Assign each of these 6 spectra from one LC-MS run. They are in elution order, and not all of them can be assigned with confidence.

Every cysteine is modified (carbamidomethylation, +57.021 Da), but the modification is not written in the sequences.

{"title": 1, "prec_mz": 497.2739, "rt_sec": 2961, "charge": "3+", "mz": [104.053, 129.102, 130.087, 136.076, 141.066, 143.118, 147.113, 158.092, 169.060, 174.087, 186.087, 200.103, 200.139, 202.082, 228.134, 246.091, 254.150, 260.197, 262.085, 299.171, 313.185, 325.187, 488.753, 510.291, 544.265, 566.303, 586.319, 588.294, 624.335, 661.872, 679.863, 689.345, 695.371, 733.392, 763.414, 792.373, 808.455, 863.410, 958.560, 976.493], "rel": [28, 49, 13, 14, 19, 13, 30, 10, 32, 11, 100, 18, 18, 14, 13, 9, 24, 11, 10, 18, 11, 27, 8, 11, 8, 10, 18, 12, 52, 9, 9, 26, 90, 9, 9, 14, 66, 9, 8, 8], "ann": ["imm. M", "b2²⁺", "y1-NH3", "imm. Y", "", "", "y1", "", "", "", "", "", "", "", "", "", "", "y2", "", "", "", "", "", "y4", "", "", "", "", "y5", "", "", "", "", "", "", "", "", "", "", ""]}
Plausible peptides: {"KKM(+15.99)LTFTNSYLK": "85%", "none of these": "15%"}
Formula: C68H112N16O19S
Theoretical neutral mass: 1488.8010 Da
Precursor mass error: -0.8 ppm
Protein: Uncharacterized protein (HMPREF2531_04177, A0A139KWN0)

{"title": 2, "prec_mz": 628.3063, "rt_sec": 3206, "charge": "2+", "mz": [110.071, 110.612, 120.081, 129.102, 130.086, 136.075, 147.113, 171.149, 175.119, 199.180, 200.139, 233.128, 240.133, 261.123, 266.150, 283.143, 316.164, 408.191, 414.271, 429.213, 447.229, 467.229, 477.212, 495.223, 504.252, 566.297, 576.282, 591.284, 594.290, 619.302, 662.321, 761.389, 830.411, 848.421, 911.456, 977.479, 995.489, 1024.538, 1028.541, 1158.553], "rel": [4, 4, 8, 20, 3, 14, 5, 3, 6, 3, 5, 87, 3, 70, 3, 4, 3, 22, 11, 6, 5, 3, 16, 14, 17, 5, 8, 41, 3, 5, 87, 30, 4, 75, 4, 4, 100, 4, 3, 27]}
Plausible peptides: unassigned

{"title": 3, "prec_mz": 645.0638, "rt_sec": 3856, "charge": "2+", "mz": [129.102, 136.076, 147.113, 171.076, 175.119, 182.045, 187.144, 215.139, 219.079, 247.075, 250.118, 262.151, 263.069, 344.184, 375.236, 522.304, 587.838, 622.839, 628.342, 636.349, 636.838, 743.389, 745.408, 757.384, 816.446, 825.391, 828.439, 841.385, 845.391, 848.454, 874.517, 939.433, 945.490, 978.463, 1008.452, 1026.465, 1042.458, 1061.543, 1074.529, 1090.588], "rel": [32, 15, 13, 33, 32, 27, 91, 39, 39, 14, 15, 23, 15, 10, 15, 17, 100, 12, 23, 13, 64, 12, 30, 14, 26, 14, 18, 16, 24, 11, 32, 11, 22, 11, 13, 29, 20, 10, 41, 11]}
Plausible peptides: none found
Some peaks fit a peptide that may have been co-isolated: DM(+15.99)SNGDMFLSR (2+), giving 175.119 [y1]; 262.151 [y2]; 263.069 [b2]; 375.236 [y3]; 522.304 [y4]; 825.391 [y7]; 939.433 [y8]; 1026.465 [y9]

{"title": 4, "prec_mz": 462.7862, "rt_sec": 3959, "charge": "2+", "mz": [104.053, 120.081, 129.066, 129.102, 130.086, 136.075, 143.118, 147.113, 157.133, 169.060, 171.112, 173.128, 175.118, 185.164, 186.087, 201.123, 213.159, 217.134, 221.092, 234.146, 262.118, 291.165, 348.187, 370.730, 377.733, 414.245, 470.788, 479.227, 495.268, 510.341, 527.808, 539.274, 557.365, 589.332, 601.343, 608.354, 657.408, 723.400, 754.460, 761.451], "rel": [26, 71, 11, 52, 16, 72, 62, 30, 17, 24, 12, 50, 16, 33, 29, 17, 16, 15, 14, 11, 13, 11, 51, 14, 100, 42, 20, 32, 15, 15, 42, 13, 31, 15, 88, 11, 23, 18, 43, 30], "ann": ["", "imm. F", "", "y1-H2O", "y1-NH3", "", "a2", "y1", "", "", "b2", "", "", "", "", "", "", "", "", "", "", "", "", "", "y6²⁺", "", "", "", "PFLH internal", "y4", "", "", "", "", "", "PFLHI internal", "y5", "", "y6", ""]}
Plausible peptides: {"GLPFLHIK": "75%", "none of these": "25%"}

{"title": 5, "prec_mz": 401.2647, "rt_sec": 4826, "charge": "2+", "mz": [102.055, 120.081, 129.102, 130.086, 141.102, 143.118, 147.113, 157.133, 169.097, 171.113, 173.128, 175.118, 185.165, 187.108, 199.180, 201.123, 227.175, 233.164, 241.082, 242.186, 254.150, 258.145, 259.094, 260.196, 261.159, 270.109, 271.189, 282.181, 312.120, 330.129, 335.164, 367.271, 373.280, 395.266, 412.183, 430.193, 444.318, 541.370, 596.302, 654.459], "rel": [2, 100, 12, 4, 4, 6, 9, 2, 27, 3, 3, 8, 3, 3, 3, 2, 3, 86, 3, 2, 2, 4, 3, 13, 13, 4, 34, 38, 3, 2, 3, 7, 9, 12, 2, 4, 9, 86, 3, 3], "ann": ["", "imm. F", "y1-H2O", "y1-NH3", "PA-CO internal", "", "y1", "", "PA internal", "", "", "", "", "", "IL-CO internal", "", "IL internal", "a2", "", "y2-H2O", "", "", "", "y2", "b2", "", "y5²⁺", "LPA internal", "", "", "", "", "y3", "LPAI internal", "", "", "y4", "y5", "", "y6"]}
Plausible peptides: {"FLPAILK": "95%"}
Formula: C41H68N8O8
Theoretical neutral mass: 800.5160 Da
Precursor mass error: -1.5 ppm

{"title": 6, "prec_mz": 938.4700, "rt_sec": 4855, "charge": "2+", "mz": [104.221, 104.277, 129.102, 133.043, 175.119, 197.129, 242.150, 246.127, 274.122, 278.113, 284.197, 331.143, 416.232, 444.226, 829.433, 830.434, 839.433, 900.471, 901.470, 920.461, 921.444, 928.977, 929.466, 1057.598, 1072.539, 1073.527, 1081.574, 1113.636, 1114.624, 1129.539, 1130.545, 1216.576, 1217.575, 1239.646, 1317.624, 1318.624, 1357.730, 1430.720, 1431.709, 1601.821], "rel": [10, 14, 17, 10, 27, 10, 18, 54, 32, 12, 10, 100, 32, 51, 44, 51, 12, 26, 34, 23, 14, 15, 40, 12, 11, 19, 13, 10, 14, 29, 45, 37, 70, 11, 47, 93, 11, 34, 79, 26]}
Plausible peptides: unidentified
Some peaks fit a peptide that may have been co-isolated: CIGILTSGGDAPGMNAAIR (2+), giving 175.119 [y1]; 274.122 [b2]; 331.143 [b3]; 444.226 [b4]; 829.433 [y8]; 900.471 [y9]; 1129.539 [y12]; 1216.576 [y13]; 1317.624 [y14]

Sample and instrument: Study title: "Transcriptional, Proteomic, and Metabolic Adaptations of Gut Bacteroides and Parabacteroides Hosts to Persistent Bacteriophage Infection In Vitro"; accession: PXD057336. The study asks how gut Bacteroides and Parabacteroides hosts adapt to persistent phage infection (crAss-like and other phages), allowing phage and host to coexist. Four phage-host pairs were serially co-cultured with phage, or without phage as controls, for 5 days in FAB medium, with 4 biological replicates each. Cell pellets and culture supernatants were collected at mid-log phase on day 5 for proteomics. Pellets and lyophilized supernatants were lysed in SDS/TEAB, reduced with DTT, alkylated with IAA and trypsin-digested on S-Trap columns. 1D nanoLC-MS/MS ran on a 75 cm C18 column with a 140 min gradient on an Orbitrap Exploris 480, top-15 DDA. Protease used: trypsin. The mass spectrometer used was Orbitrap Exploris 480, with HCD as the fragmentation method.